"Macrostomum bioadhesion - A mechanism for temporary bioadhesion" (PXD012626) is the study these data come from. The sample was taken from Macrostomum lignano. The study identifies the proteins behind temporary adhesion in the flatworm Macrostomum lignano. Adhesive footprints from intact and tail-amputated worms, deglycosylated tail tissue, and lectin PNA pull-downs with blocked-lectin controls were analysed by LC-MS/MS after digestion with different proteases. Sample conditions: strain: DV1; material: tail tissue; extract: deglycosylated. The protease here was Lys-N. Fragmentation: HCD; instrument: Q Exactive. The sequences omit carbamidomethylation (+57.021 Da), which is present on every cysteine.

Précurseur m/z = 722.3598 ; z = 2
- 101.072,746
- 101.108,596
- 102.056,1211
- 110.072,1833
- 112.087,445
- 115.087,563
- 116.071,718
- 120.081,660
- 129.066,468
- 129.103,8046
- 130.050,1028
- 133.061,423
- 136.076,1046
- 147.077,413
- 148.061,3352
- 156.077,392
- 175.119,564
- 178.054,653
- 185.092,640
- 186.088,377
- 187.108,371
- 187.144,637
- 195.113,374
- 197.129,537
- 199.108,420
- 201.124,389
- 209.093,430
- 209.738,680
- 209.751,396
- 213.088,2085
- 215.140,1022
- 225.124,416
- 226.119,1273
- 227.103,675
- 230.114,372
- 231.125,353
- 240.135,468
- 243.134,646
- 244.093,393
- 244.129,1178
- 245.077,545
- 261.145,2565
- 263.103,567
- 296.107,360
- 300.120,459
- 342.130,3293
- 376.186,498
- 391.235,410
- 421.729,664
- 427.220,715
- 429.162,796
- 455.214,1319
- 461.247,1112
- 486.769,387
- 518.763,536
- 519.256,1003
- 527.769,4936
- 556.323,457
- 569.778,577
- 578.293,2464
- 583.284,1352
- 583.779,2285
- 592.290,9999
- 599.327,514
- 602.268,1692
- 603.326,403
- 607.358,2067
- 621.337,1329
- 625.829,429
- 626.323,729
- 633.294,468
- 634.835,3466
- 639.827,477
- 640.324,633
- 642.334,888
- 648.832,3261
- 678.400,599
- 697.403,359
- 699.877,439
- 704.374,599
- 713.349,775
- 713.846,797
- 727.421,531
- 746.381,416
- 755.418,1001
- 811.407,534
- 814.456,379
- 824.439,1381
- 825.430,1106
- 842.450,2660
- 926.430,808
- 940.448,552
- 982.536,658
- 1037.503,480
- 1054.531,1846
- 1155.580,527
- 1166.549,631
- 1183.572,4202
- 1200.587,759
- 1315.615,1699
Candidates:
1. KDQNRLSPDEIE 99%
Modifications: none
Formula: C59H98N18O24
Error: +3.4 ppm
Share of listed intensity explained: 62%
Bonds covered: 8 of 11
Interpreted peaks: 101.072 is imm(Q); 101.108 is a1; 102.056 is imm(E); 112.087 is imm(R-NH3); 130.050 is y1-H2O; 148.061 is y1; 185.092 is internal-SP; 201.124 is internal-LS; 213.088 is internal-PD; 226.119 is b2-H2O; 227.103 is b2-NH3; 243.134 is y2-H2O; 244.093 is internal-DQ; 244.129 is b2; 245.077 is internal-DE; 261.145 is y2; 300.120 is internal-SPD; 342.130 is internal-PDE; 421.729 is b7^2; 429.162 is internal-SPDE; 455.214 is internal-PDEI; 461.247 is b8-H2O^2; 518.763 is b9-H2O^2; 519.256 is b9-NH3^2; 527.769 is b9^2; 583.284 is b10-H2O^2; 583.779 is b10-NH3^2; 592.290 is b10^2; 602.268 is y5; 639.827 is b11-H2O^2; 640.324 is b11-NH3^2; 642.334 is b5; 648.832 is b11^2; 713.349 is precursor-H2O^2; 713.846 is precursor-NH3^2; 727.421 is a6; 755.418 is b6; 814.456 is a7; 824.439 is b7-H2O; 825.430 is b7-NH3; 842.450 is b7; 1037.503 is b9-NH3; 1054.531 is b9; 1155.580 is a10; 1166.549 is b10-NH3; 1183.572 is b10; 1200.587 is y10; 1315.615 is y11